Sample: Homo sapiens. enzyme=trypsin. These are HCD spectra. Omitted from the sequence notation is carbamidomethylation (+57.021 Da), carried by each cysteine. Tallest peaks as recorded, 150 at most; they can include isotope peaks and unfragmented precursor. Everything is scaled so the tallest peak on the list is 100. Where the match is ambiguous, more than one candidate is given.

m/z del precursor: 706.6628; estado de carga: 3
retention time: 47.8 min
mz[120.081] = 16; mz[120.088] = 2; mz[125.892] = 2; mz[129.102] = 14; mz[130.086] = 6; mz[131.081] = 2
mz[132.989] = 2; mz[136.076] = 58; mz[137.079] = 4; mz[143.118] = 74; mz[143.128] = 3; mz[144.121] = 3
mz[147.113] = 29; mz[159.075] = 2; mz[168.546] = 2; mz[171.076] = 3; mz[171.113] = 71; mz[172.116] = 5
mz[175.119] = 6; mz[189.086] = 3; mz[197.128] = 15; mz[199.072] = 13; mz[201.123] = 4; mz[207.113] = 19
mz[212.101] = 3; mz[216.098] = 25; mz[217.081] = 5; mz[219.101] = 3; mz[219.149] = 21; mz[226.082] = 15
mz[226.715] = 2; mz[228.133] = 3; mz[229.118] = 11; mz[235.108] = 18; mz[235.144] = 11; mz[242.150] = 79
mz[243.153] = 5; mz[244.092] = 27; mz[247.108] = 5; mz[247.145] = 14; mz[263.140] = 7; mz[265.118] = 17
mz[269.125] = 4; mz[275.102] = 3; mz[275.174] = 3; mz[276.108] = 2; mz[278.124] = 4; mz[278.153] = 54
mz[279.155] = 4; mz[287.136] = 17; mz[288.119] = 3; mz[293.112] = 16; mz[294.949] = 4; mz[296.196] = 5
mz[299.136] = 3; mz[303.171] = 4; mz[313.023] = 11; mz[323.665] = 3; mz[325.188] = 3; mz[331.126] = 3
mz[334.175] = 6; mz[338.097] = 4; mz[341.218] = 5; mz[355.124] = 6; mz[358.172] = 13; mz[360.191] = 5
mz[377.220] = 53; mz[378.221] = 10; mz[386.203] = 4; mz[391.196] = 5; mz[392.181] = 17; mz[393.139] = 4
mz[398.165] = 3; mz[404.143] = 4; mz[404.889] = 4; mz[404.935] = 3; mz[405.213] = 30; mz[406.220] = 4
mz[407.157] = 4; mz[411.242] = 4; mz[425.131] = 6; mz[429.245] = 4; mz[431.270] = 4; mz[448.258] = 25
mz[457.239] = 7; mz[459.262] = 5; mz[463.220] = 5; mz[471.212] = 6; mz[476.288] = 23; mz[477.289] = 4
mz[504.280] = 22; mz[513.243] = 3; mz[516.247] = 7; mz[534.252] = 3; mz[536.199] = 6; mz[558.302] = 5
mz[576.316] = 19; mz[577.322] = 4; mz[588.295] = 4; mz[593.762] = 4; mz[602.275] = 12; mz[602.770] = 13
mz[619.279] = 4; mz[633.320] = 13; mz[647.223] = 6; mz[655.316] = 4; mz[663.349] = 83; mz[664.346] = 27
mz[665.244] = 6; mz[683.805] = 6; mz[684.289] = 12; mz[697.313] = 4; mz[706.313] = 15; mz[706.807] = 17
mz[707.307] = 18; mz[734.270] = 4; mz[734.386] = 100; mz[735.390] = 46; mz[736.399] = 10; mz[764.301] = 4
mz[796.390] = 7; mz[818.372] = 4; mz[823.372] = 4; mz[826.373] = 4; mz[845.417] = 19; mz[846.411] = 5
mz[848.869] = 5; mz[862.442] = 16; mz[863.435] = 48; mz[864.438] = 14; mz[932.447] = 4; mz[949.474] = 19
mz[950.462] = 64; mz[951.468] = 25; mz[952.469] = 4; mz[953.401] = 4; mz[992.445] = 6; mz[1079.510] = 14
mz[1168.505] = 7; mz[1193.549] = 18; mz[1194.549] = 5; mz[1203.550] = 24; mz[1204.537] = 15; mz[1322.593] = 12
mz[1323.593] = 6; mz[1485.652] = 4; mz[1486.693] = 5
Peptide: GLAYVEYENESQ(deam)ASQAVMK
Match confidence: 0.95
Monoisotopic mass: 2116.9623 Da
Matched intensity: 74%
Stretches of unproven order: G1-L2
Assignments:
147.113: y1+
278.153: y2+
377.220: y3+
448.258: y4+
576.316: y5+
663.349: y6+
734.386: y7+
863.435: y8+
950.462: y9+
1079.510: y10+
1193.549: y11+
1322.593: y12+
1485.652: y13+
171.113: b2+
242.150: b3+
405.213: b4+
504.280: b5+
633.320: b6+
796.390: b7+
1168.505: b10+
129.102: y1-H2O+
130.086: y1-NH3+
360.191: y3-NH3+
323.665: y6-NH3++
845.417: y8-H2O+
932.447: y9-H2O+
848.869: y15-NH3++
143.118: a2+
476.288: a5+
131.081: internal-AS-CO
159.075: internal-AS
189.086: internal-ES-CO
199.072: internal-ES-H2O
201.123: internal-VE-CO
207.113: internal-AY-CO
216.098: internal-SQ
217.081: internal-ES
226.082: internal-EN-H2O
229.118: internal-VE
235.108: internal-AY
235.144: internal-YV-CO
244.092: internal-EN
263.140: internal-YV
265.118: internal-EY-CO
269.125: internal-ASQ-H2O
275.102: internal-EY-H2O
287.136: internal-ASQ
288.119: internal-SQ(deam)A
293.112: internal-EY
331.126: internal-NES
334.175: internal-AYV
358.172: internal-ASQA
386.203: internal-SQAV
392.181: internal-YVE
407.157: internal-YEN
463.220: internal-AYVE
536.199: internal-EYEN
136.076: Y immonium
137.079: Y immonium iso1
144.121: a2+ iso1
172.116: b2+ iso1
243.153: b3+ iso1
279.155: y2+ iso1
378.221: y3+ iso1
406.220: b4+ iso1
477.289: a5+ iso1
577.322: y5+ iso1
735.390: y7+ iso1
736.399: y7+ iso2
864.438: y8+ iso1
951.468: y9+ iso1
952.469: y9+ iso2
1194.549: y11+ iso1
1323.593: y12+ iso1